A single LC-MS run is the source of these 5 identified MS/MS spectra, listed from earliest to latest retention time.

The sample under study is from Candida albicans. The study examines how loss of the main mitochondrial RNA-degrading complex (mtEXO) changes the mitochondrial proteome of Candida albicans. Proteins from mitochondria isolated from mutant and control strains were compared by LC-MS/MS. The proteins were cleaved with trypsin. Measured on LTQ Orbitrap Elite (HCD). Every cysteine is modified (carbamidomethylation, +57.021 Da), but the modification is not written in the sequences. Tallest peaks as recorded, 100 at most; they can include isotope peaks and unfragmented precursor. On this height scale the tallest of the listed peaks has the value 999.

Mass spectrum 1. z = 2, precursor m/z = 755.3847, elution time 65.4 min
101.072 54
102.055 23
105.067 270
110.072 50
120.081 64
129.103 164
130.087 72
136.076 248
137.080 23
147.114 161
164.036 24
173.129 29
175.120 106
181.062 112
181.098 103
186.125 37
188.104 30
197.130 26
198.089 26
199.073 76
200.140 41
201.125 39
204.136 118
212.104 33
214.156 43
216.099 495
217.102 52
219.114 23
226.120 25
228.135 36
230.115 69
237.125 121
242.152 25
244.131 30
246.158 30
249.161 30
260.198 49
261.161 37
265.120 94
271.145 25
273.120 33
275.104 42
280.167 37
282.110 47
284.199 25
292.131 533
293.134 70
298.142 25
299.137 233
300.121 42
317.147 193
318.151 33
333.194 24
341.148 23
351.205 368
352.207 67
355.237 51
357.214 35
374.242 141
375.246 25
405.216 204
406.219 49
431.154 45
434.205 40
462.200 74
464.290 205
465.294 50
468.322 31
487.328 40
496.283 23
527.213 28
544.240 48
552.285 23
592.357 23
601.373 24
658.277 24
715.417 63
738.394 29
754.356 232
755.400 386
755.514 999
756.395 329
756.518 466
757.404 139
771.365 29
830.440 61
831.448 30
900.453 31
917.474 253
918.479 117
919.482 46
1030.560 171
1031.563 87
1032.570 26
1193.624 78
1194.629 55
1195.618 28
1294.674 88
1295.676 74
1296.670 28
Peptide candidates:
* SQTYLSDNNINIK, 99%
Share of listed intensity explained: 36% | Backbone bonds with an ion: 11 of 12
Peak assignments:
147.11  y1
260.20  y2
374.24  y3
487.33  y4
601.37  y5
715.42  y6
830.44  y7
917.47  y8
1030.56  y9
1193.62  y10
1294.67  y11
216.10  b2
317.15  b3
129.10  y1-H2O
130.09  y1-NH3
357.21  y3-NH3
900.45  y8-NH3
198.09  b2-H2O
199.07  b2-NH3
299.14  b3-H2O
300.12  b3-NH3
462.20  b4-H2O
188.10  a2
431.15  internal SDNN
101.07  imm Q
136.08  imm Y
137.08  imm Y iso1
217.10  b2 iso1
318.15  b3 iso1
375.25  y3 iso1
831.45  y7 iso1
918.48  y8 iso1
919.48  y8 iso2
1031.56  y9 iso1
1032.57  y9 iso2
1194.63  y10 iso1
1295.68  y11 iso1
1296.67  y11 iso2

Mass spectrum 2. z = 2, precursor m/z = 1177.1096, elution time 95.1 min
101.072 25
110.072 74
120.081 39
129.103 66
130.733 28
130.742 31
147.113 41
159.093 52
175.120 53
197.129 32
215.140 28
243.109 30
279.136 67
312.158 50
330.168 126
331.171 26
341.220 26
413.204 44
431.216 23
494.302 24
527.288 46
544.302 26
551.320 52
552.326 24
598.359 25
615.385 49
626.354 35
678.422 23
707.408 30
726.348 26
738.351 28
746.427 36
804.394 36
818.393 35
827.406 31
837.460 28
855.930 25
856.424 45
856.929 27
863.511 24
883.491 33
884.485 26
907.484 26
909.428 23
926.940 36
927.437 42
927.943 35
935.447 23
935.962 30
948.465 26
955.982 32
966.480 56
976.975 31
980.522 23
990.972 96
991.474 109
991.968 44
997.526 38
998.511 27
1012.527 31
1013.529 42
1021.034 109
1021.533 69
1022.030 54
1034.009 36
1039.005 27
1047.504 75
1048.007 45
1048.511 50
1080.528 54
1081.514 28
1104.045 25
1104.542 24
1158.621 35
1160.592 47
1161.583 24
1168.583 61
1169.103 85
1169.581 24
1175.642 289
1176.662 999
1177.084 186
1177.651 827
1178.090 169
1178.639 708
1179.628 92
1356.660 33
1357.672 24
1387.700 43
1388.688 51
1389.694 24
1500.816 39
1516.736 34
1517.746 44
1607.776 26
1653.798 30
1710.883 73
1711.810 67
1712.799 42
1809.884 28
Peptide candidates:
* LTDLTVGHENYINHMNQILK, 98%
Share of listed intensity explained: 28% | Backbone bonds with an ion: 17 of 19
Peak assignments:
147.11  y1
615.39  y5
746.43  y6
883.49  y7
997.53  y8
1387.70  y11
1516.74  y12
1653.80  y13
827.41  y13++
855.93  y14++
1809.88  y15
955.98  y16++
1012.53  y17++
215.14  b2
330.17  b3
544.30  b5
837.46  b8
966.48  b9
1080.53  b10
1356.66  b12
1607.78  b14
804.39  b14++
926.94  b16++
990.97  b17++
1047.50  b18++
1104.05  b19++
129.10  y1-H2O
598.36  y5-NH3
818.39  y13-H2O++
197.13  b2-H2O
312.16  b3-H2O
948.47  b9-H2O
1039.01  b18-NH3++
1168.58  precursor-NH3++
243.11  internal NQ
431.22  internal TDLT
101.07  imm Q
110.07  imm H
331.17  b3 iso1
927.44  b16++ iso1
927.94  b16++ iso2
991.47  b17++ iso1
991.97  b17++ iso2
1048.01  b18++ iso1
1048.51  b18++ iso2
1104.54  b19++ iso1
1357.67  b12 iso1
1517.75  y12 iso1

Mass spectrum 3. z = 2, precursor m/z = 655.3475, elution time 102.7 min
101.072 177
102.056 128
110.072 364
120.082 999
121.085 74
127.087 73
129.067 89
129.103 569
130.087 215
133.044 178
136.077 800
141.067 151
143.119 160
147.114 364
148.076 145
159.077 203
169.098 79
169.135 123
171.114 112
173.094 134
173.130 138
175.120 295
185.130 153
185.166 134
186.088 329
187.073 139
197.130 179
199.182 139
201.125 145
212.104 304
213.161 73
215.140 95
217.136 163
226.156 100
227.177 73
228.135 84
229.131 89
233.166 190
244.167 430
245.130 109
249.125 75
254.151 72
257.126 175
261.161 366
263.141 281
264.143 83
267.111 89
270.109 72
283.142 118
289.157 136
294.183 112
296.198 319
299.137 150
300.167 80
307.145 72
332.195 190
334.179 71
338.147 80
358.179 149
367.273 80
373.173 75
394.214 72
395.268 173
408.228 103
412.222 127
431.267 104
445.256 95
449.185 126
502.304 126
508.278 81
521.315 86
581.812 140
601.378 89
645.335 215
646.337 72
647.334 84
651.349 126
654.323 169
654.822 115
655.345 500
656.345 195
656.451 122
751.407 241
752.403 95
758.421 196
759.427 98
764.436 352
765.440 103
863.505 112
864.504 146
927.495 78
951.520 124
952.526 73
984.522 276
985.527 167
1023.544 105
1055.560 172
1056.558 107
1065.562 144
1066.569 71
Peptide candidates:
* FPNSITELNFK, 99%
Share of listed intensity explained: 25% | Backbone bonds with an ion: 8 of 10
Peak assignments:
147.11  y1
294.18  y2
408.23  y3
521.32  y4
751.41  y6
951.52  y8
1065.56  y9
581.81  y10++
245.13  b2
129.10  y1-H2O
130.09  y1-NH3
217.14  a2
655.35  precursor++
102.06  imm E
120.08  imm F
121.09  imm F iso1
952.53  y8 iso1
1066.57  y9 iso1

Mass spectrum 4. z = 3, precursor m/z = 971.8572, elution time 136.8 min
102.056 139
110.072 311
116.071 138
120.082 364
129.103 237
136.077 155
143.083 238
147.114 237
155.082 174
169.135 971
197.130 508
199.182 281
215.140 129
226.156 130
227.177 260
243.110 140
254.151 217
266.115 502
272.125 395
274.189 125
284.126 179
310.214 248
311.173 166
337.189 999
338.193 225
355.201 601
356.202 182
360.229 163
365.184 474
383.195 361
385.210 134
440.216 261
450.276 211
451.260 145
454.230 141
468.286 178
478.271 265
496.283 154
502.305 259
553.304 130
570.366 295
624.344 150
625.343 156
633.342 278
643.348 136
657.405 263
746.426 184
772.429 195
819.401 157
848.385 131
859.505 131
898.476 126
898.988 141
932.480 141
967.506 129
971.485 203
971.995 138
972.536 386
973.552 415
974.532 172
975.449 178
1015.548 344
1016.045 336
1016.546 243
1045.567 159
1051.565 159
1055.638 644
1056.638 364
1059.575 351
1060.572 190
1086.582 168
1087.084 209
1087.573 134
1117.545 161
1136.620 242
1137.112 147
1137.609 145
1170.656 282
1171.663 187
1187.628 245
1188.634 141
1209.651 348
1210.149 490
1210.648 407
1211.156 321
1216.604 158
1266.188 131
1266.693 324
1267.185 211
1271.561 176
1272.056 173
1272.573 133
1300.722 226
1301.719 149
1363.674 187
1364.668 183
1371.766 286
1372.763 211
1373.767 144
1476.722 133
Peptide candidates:
* EGPVIFVAAPHHNQFVDPVLLMNQIK, 99%
Share of listed intensity explained: 45% | Backbone bonds with an ion: 14 of 25
Peak assignments:
147.11  y1
502.31  y4
633.34  y5
746.43  y6
859.51  y7
1055.64  y9
1170.66  y10
898.48  y15++
1015.55  y17++
1086.58  y19++
1209.65  y21++
1266.19  y22++
284.13  b3
383.20  b4
496.28  b5
643.35  b6
129.10  y1-H2O
266.12  b3-H2O
365.18  b4-H2O
478.27  b5-H2O
625.34  b6-H2O
102.06  a1
355.20  a4
468.29  a5
254.15  internal GPV
310.21  internal PVI
360.23  internal VIF
110.07  imm H
120.08  imm F
356.20  a4 iso1
1016.05  y17++ iso1
1016.55  y17++ iso2
1056.64  y9 iso1
1087.08  y19++ iso1
1171.66  y10 iso1
1210.15  y21++ iso1
1210.65  y21++ iso2
1211.16  y21++ iso3
1266.69  y22++ iso1
1267.19  y22++ iso2

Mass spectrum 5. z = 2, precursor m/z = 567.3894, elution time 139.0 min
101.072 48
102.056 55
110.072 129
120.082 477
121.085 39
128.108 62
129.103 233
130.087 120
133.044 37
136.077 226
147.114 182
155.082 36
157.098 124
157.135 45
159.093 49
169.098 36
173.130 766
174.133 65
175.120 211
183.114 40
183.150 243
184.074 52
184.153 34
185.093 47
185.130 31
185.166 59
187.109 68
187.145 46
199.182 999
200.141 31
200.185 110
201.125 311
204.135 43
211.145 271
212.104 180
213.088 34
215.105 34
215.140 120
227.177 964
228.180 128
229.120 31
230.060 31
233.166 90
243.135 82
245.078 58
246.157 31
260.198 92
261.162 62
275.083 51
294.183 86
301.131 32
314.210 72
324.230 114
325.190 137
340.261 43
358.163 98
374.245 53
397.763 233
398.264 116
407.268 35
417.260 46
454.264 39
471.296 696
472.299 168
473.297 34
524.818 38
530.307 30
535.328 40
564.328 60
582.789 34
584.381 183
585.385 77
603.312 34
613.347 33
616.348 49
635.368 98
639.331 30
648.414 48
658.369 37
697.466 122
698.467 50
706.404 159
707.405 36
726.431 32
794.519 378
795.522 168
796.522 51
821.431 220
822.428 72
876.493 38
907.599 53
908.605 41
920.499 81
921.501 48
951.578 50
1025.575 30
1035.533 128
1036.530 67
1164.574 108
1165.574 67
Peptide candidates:
* ILLPLLPNIK, 99%
Share of listed intensity explained: 47% | Backbone bonds with an ion: 8 of 9
Peak assignments:
147.11  y1
260.20  y2
374.25  y3
471.30  y4
584.38  y5
697.47  y6
794.52  y7
397.76  y7++
907.60  y8
227.18  b2
340.26  b3
129.10  y1-H2O
130.09  y1-NH3
454.26  y4-NH3
199.18  a2
324.23  internal LLP
325.19  internal LPN
535.33  internal PLLPN
648.41  internal PLLPNI
200.19  a2 iso1
228.18  b2 iso1
398.26  y7++ iso1
472.30  y4 iso1
473.30  y4 iso2
585.39  y5 iso1
698.47  y6 iso1
795.52  y7 iso1
796.52  y7 iso2
908.61  y8 iso1